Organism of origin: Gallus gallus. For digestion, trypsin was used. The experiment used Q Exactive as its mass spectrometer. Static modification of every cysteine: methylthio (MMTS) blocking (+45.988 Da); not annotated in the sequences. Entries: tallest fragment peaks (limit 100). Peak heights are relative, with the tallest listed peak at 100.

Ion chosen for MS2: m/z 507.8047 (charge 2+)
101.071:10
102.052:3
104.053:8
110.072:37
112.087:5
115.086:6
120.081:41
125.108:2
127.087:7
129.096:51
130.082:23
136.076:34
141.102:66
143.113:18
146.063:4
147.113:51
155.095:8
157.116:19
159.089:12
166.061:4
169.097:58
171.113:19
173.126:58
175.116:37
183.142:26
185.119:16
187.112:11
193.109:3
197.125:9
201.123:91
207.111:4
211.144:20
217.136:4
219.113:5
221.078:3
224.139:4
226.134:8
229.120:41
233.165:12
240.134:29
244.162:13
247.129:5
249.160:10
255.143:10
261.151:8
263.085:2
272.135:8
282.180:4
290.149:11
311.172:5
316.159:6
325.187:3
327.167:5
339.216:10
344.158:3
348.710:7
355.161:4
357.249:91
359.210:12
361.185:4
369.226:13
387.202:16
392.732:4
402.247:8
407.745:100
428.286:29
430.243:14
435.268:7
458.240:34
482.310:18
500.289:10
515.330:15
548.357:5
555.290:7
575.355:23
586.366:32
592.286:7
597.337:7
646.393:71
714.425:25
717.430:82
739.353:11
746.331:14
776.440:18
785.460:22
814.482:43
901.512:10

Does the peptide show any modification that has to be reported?
Negative.

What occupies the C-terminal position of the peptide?
Lysine (K)

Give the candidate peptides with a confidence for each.
ISPAAFAPLK - very high, 99%

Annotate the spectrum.
mz,ion
120.081,F immonium
147.113,y1+
173.126,a2+
201.123,b2+
240.134,int PAA
282.180,int APL
290.149,int AAF
327.167,int SPAA
357.249,y3+
361.185,int AAFA
387.202,int PAAF
407.745,y8++
428.286,y4+
458.240,int PAAFA
555.290,int PAAFAP
575.355,y5+
646.393,y6+
717.430,y7+
814.482,y8+
901.512,y9+
Probably mixed in: DLAQALINR, 2+, precursor 507.29. Ions: b2+ 229.120, y3+ 402.247, y4+ 515.330, y5+ 586.366, y6+ 714.425, y7+ 785.460